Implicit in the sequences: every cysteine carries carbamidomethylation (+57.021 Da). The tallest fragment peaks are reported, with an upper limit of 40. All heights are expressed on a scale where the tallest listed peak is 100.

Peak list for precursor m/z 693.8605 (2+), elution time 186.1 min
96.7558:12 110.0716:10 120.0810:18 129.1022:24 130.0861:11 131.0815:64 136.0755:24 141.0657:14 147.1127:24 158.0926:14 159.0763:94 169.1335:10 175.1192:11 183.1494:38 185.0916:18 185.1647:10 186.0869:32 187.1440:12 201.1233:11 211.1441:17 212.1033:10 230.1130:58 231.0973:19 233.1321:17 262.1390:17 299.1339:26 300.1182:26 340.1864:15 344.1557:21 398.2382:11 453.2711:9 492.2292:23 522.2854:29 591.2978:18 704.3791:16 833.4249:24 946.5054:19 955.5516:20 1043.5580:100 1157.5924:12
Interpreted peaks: 147.1127 [y1], 262.1390 [y2], 492.2292 [y4], 591.2978 [y5], 704.3791 [y6], 833.4249 [y7], 946.5054 [y8], 1043.5580 [y9], 522.2854 [y9^2], 1157.5924 [y10], 159.0763 [b2], 230.1130 [b3], 344.1557 [b4], 129.1022 [y1-H2O], 130.0861 [y1-NH3], 141.0657 [b2-H2O], 212.1033 [b3-H2O], 131.0815 [a2], 158.0926 [internal AN-CO], 183.1494 [internal PI-CO], 186.0869 [internal AN], 201.1233 [internal VT], 211.1441 [internal PI], 231.0973 [internal TE], 340.1864 [internal PIE], 453.2711 [internal PIEI]
Possible sequences:
#1 SAANPIEIVTEDK | 99%
Elemental formula: C59H99N15O23
Monoisotopic mass: 1385.7038 Da
Precursor mass error: +1.9 ppm
Share of listed intensity explained: 76%
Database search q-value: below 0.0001
Protein: Lupus La protein (TRIADDRAFT_54211, B3RRE9)

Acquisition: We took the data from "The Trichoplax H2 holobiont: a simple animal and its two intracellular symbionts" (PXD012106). Taxonomy: Trichoplax sp. H2. Protease used: trypsin. The mass spectrometer used was Q Exactive, with HCD as the fragmentation method.